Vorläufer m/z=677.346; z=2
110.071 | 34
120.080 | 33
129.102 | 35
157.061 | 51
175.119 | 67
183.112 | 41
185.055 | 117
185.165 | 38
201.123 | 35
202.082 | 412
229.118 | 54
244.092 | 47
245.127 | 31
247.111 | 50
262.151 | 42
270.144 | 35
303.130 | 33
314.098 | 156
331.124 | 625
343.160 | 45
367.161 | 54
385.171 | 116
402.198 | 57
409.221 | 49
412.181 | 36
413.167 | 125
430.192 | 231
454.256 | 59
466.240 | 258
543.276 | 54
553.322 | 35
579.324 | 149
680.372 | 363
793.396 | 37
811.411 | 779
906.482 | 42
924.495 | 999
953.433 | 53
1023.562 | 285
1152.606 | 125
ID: SNEVIMTIGFSR
Chance of being right: 0.99
PTMs: none; Monoisotopic mass: 1352.6758 Da; Share of listed intensity explained: 90%; Species: Homo sapiens; Observed mass: 1352.677 Da
Peak annotations:
120.08: F immonium
175.12: y1+
185.06: b2-NH3+
201.12: int EV-CO
202.08: b2+
229.12: int EV
244.09: int NE
245.13: y2-NH3+
262.15: y2+
303.13: a3+
314.10: b3-NH3+
331.12: b3+
343.16: int NEV
402.20: a4+
409.22: y3+
412.18: b4-H2O+
413.17: b4-NH3+
430.19: b4+
466.24: y4+
543.28: b5+
579.32: y5+
680.37: y6+
793.40: y7-H2O+
811.41: y7+
906.48: y8-H2O+
924.50: y8+
1023.56: y9+
1152.61: y10+

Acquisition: Sample species: Homo sapiens. Spectra were acquired by HCD fragmentation.